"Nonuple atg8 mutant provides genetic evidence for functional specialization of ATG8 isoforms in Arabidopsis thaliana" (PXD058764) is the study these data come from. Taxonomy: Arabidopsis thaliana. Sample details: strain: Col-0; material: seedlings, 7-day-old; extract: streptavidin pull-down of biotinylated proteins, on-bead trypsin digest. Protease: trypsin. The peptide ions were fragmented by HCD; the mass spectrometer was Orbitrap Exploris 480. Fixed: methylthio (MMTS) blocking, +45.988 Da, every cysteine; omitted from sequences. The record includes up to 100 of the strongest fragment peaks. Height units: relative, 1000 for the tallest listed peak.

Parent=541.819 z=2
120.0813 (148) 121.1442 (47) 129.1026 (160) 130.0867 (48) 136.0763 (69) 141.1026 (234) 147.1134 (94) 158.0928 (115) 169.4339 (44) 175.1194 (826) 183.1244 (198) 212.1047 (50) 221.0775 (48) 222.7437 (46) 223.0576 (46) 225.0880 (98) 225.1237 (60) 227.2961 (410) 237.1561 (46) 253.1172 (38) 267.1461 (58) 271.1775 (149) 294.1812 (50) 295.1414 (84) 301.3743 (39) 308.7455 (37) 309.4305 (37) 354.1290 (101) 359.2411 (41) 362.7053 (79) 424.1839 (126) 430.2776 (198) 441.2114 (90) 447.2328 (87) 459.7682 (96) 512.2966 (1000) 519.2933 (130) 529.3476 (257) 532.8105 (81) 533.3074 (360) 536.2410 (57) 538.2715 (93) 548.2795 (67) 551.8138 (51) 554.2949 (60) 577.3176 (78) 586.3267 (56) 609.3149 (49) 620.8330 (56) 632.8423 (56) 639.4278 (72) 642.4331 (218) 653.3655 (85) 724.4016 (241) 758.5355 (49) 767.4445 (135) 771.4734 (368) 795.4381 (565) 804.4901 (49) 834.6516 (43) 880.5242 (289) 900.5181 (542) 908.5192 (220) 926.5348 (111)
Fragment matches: 175.1194 -> y1, 795.4381 -> b7, 900.5181 -> y8, 771.4734 -> y7, 533.3074 -> prec-17^2, 880.5242 -> a8, 529.3476 -> y5, 724.4016 -> b6, 908.5192 -> b8, 642.4331 -> y6, 430.2776 -> y4, 183.1244 -> b1, 271.1775 -> y2-17, 767.4445 -> a7, 424.1839 -> b3-17, 158.0928 -> y1-17, 441.2114 -> b3, 653.3655 -> b5, 295.1414 -> b2-17, 532.8105 -> prec-18^2, 362.7053 -> b6^2, 554.2949 -> b4, 359.2411 -> y3
First choice: [Delta:H(2)C(2)]-REELVAAIR
Chance of being right: 85%
Not ruled out: none of these 15%
Mods: an acetaldehyde adduct on the N-terminus | Theoretical neutral mass: 1081.6244 Da | Neutral mass: 1081.623 Da | Order taken from the database: none